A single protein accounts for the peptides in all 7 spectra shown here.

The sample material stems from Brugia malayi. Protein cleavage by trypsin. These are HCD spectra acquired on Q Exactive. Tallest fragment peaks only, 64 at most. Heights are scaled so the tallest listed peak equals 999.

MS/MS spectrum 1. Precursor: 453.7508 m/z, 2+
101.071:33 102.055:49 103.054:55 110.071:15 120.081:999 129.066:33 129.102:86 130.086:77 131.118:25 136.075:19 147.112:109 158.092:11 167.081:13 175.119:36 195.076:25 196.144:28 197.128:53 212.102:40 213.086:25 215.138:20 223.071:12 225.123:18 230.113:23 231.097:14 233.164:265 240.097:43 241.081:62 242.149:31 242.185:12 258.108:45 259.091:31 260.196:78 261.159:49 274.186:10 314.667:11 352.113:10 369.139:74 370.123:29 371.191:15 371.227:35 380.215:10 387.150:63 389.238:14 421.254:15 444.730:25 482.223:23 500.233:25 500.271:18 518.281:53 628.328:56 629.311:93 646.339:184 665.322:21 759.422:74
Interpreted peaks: 147.112 [y1 +K]; 260.196 [y2 +I]; 389.238 [y3 +E]; 518.281 [y4 +E]; 646.339 [y5 +Q]; 759.422 [y6 +L]; 380.215 [y6++]; 261.159 [b2 +FL]; 129.102 [y1-H2O]; 130.086 [y1-NH3]; 242.185 [y2-H2O]; 371.227 [y3-H2O]; 500.271 [y4-H2O]; 628.328 [y5-H2O]; 629.311 [y5-NH3]; 314.667 [y5-H2O++]; 233.164 [a2]; 230.113 [int(QE-CO)]; 231.097 [int(EE-CO)]; 240.097 [int(QE-H2O)]; 241.081 [int(EE-H2O)]; 242.149 [int(LQ)]; 258.108 [int(QE)]; 259.091 [int(EE)]; 369.139 [int(QEE-H2O)]; 371.191 [int(LQE)]; 387.150 [int(QEE)]; 500.233 [int(LQEE)]; 101.071 [Q immonium]; 102.055 [E immonium]; 120.081 [F immonium]
Possible identities:
#1 FLQEEIK, 0.99

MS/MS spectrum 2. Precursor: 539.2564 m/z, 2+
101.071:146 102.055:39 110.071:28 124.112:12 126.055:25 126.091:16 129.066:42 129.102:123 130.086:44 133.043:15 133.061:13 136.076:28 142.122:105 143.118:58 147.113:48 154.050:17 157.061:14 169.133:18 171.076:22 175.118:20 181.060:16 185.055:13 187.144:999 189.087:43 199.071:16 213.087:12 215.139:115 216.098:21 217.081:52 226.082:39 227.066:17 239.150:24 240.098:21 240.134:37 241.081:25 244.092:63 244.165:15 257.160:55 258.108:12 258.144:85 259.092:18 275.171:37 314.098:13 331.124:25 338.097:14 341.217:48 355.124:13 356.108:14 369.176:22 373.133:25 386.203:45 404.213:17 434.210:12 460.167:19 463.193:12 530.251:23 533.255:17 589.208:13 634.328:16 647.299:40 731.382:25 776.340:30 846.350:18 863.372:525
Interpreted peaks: 147.113 [y1 +K]; 275.171 [y2 +Q]; 404.213 [y3 +E]; 533.255 [y4 +E]; 647.299 [y5 +N]; 776.340 [y6 +E]; 863.372 [y7 +S]; 215.139 [b2 +TI]; 129.102 [y1-H2O]; 130.086 [y1-NH3]; 257.160 [y2-H2O]; 258.144 [y2-NH3]; 386.203 [y3-H2O]; 846.350 [y7-NH3]; 187.144 [a2]; 530.251 [prec-H2O++]; 189.087 [int(SE-CO)]; 199.071 [int(SE-H2O)]; 216.098 [int(EN-CO)]; 217.081 [int(SE)]; 226.082 [int(EN-H2O)]; 240.098 [int(EQ-H2O)]; 241.081 [int(EE-H2O)]; 244.092 [int(EN)]; 258.108 [int(EQ)]; 259.092 [int(EE)]; 331.124 [int(SEN)]; 355.124 [int(ENE-H2O)]; 373.133 [int(ENE)]; 460.167 [int(SENE)]; 101.071 [Q immonium]; 102.055 [E immonium]
Possible identities:
#1 TISENEEQK, 0.99

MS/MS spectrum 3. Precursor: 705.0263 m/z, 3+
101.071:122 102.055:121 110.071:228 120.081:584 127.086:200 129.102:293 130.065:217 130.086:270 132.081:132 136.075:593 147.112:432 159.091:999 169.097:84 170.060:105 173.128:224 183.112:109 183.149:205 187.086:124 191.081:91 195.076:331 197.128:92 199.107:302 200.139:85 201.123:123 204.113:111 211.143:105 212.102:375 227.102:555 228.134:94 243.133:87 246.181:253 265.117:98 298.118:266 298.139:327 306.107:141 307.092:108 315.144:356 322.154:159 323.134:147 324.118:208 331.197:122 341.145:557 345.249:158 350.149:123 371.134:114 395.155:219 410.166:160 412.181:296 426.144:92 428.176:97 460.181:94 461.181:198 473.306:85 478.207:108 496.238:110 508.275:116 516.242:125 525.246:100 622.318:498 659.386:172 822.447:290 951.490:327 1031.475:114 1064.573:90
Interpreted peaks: 147.112 [y1 +K]; 246.181 [y2 +V]; 345.249 [y3 +V]; 173.128 [y3++]; 473.306 [y4 +Q]; 659.386 [y5 +W]; 822.447 [y6 +Y]; 951.490 [y7 +E]; 1064.573 [y8 +L]; 212.102 [b2 +NP]; 341.145 [b3 +E]; 412.181 [b4 +A]; 622.318 [b6 +PL]; 129.102 [y1-H2O]; 130.086 [y1-NH3]; 195.076 [b2-NH3]; 323.134 [b3-H2O]; 324.118 [b3-NH3]; 395.155 [b4-NH3]; 1031.475 [b10-H2O]; 169.097 [int(AP)]; 183.112 [int(SL-H2O)]; 183.149 [int(PL-CO)]; 199.107 [int(PE-CO)]; 200.139 [int(QV-CO)]; 201.123 [int(SL)]; 211.143 [int(PL)]; 227.102 [int(PE)]; 228.134 [int(QV)]; 243.133 [int(LE)]; 298.139 [int(PEA)]; 315.144 [int(WQ)]; 322.154 [int(YW-CO)]; 350.149 [int(YW)]; 428.176 [int(PENS)]; 478.207 [int(YWQ)]; 508.275 [int(PEAPL)]; 101.071 [Q immonium]; 102.055 [E immonium]; 136.075 [Y immonium]; 159.091 [W immonium]
Possible identities:
#1 NPEAPLPENSLEYWQVVK, 0.99

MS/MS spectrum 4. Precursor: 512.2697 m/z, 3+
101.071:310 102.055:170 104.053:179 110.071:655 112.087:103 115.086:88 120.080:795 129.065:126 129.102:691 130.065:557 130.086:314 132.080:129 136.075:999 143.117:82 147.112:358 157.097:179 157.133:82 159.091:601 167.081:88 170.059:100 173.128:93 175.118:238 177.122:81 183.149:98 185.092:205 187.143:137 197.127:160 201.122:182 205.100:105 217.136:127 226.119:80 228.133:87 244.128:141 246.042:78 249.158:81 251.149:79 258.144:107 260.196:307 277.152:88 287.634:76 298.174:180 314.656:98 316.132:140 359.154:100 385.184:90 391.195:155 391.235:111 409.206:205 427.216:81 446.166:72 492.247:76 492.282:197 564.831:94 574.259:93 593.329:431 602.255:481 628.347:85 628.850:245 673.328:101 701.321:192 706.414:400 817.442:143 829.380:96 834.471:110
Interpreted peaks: 147.112 [y1 +K]; 260.196 [y2 +L]; 391.235 [y3 +M]; 492.282 [y4 +T]; 593.329 [y5 +T]; 706.414 [y6 +L]; 834.471 [y7 +Q]; 244.128 [b2 +KD]; 359.154 [b3 +D]; 602.255 [b5 +GW]; 701.321 [b6 +V]; 829.380 [b7 +Q]; 129.102 [y1-H2O]; 130.086 [y1-NH3]; 817.442 [y7-NH3]; 226.119 [b2-H2O]; 574.259 [a5]; 673.328 [a6]; 101.071 [Q immonium]; 104.053 [M immonium]; 159.091 [W immonium]
Possible identities:
#1 KDDGWVQLTTMLK, 0.99

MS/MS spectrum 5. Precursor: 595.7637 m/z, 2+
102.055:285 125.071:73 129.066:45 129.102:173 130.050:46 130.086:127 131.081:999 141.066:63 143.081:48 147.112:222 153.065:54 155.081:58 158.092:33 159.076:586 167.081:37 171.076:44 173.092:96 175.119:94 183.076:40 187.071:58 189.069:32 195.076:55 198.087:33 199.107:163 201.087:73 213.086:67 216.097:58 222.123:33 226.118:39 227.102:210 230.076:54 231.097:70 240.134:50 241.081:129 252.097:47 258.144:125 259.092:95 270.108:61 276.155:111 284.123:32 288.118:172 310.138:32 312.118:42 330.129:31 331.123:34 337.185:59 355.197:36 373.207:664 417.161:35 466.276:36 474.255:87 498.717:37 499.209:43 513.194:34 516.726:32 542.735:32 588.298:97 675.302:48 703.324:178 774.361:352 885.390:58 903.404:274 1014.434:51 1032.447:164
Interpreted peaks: 147.112 [y1 +K]; 276.155 [y2 +E]; 373.207 [y3 +P]; 474.255 [y4 +T]; 588.298 [y5 +N]; 703.324 [y6 +D]; 774.361 [y7 +A]; 903.404 [y8 +E]; 1032.447 [y9 +E]; 516.726 [y9++]; 159.076 [b2 +SA]; 288.118 [b3 +E]; 417.161 [b4 +E]; 129.102 [y1-H2O]; 130.086 [y1-NH3]; 258.144 [y2-H2O]; 355.197 [y3-H2O]; 885.390 [y8-H2O]; 1014.434 [y9-H2O]; 141.066 [b2-H2O]; 270.108 [b3-H2O]; 131.081 [a2]; 173.092 [int(AE-CO)]; 183.076 [int(AE-H2O)]; 187.071 [int(AD)]; 198.087 [int(NT-H2O)]; 199.107 [int(TP)]; 201.087 [int(AE)]; 216.097 [int(NT)]; 227.102 [int(PE)]; 230.076 [int(DN)]; 231.097 [int(EE-CO)]; 241.081 [int(EE-H2O)]; 259.092 [int(EE)]; 312.118 [int(AEE-H2O)]; 330.129 [int(AEE)]; 331.123 [int(DNT)]; 102.055 [E immonium]
Possible identities:
#1 SAEEADNTPEK, 0.99

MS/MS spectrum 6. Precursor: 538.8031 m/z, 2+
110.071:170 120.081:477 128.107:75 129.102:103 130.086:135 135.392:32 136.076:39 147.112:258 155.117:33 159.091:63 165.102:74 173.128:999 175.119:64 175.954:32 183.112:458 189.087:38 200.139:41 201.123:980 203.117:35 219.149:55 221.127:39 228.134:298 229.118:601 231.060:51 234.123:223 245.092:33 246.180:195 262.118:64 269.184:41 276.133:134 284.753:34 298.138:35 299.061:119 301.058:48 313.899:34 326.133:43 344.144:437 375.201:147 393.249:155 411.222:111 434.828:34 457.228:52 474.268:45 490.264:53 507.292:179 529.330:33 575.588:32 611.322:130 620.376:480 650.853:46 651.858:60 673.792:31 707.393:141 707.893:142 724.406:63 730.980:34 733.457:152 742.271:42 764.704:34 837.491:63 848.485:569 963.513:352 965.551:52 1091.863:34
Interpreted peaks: 147.112 [y1 +K]; 246.180 [y2 +V]; 393.249 [y3 +F]; 507.292 [y4 +N]; 620.376 [y5 +L]; 733.457 [y6 +I]; 848.485 [y7 +D]; 963.513 [y8 +D]; 229.118 [b2 +LD]; 344.144 [b3 +D]; 457.228 [b4 +I]; 129.102 [y1-H2O]; 130.086 [y1-NH3]; 490.264 [y4-NH3]; 326.133 [b3-H2O]; 201.123 [a2]; 200.139 [int(LN-CO)]; 228.134 [int(LN)]; 231.060 [int(DD)]; 234.123 [int(NF-CO)]; 262.118 [int(NF)]; 375.201 [int(LNF)]; 474.268 [int(LNFV)]; 120.081 [F immonium]
Possible identities:
#1 LDDILNFVK, 0.99

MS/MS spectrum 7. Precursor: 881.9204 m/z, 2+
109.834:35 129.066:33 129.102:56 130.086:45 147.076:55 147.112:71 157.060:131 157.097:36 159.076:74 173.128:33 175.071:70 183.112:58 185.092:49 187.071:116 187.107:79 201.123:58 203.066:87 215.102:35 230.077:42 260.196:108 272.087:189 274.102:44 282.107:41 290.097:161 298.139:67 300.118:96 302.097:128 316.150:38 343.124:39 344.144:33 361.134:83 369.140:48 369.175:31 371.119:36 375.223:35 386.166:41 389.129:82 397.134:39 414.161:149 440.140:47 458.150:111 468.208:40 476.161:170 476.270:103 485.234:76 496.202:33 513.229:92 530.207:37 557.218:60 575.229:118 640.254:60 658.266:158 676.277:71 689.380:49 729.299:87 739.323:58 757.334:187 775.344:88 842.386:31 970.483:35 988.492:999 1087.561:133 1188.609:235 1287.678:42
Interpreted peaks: 147.112 [y1 +K]; 260.196 [y2 +L]; 375.223 [y3 +D]; 476.270 [y4 +T]; 689.380 [y6 +NV]; 988.492 [y9 +PSD]; 1087.561 [y10 +V]; 1188.609 [y11 +T]; 1287.678 [y12 +V]; 175.071 [b2 +SS]; 290.097 [b3 +D]; 361.134 [b4 +A]; 476.161 [b5 +D]; 575.229 [b6 +V]; 676.277 [b7 +T]; 775.344 [b8 +V]; 129.102 [y1-H2O]; 130.086 [y1-NH3]; 970.483 [y9-H2O]; 157.060 [b2-H2O]; 272.087 [b3-H2O]; 343.124 [b4-H2O]; 458.150 [b5-H2O]; 557.218 [b6-H2O]; 658.266 [b7-H2O]; 757.334 [b8-H2O]; 147.076 [a2]; 157.097 [int(PS-CO)]; 159.076 [int(DA-CO)]; 173.128 [int(VT-CO)]; 183.112 [int(VT-H2O)]; 185.092 [int(PS)]; 187.071 [int(DA)]; 187.107 [int(DV-CO)]; 201.123 [int(VT)]; 203.066 [int(SD)]; 215.102 [int(DV)]; 230.077 [int(DN)]; 274.102 [int(SDA)]; 282.107 [int(PSD-H2O)]; 298.139 [int(DVT-H2O)]; 300.118 [int(PSD)]; 302.097 [int(DAD)]; 316.150 [int(DVT)]; 389.129 [int(SDAD)]; 414.161 [int(PSDN)]; 513.229 [int(PSDNV)]
Possible identities:
#1 SSDADVTVPSDNVTDLK, 0.99

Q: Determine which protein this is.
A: Bm2762, isoform a (bma-ssb-1, A0A0K0J7C2).

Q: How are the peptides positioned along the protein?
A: SSDADVTVPSDNVTDLK (34-50), FLQEEIK (84-90), KDDGWVQLTTMLK (91-103), NPEAPLPENSLEYWQVVK (139-156), LDDILNFVK (171-179), SAEEADNTPEK (411-421), TISENEEQK (426-434).

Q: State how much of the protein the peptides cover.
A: Of the 445 residues in the protein, the peptides cover 84, or 19%.